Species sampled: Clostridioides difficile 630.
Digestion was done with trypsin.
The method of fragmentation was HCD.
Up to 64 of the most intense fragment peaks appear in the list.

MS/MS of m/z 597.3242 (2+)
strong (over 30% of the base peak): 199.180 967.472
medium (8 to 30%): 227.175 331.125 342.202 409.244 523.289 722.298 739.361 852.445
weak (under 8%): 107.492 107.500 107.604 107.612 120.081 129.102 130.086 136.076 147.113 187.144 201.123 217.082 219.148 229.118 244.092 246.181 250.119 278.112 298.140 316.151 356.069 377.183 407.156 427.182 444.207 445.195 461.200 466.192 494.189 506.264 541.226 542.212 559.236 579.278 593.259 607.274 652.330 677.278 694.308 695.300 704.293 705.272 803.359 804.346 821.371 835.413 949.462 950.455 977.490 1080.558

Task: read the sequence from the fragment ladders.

The precursor m/z of 597.3242 at charge 2+ translates to a neutral mass of 1192.634 Da.

From a start of water plus a proton (19.018), the y ions read from the C-terminal end:
y1 147.113: +128.095 = K
y2 246.181: +99.068 = V
y3 409.244: +163.063 = Y
y4 523.289: +114.045 = N
y5 652.330: +129.041 = E
y6 739.361: +87.031 = S
y7 852.445: +113.084 = L/I
y8 967.472: +115.027 = D
y9 1080.558: +113.086 = L/I
MH+ minus the last y ion: 113.08 = L/I

b series, N-terminal residue first, counted from a proton (1.007):
b2 227.175: +226.168 = a mass that would fit L/I + L/I
b3 342.202: +115.027 = D

It matches LIDLSENYVK, which is 1192.634 Da by calculation. The ladders do not distinguish L from I.

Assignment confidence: 99%
Explained peaks:
- y1-18, 129.102
- y1-17, 130.086
- imm(Y), 136.076
- y1, 147.113
- a2, 199.180
- internal LS, 201.123
- internal SE, 217.082
- b2, 227.175
- internal ID, 229.118
- internal EN, 244.092
- y2, 246.181
- internal NY-28, 250.119
- internal NY, 278.112
- internal DLS-18, 298.140
- internal DLS, 316.151
- internal SEN, 331.125
- b3, 342.202
- internal NYV, 377.183
- internal ENY, 407.156
- y3, 409.244
- internal LSEN, 444.207
- internal DLSE, 445.195
- internal SENY, 494.189
- y4-17, 506.264
- y4, 523.289
- y5, 652.330
- y6, 739.361
- y7-17, 835.413
- y7, 852.445
- y8-18, 949.462
- y8-17, 950.455
- y8, 967.472
- y9, 1080.558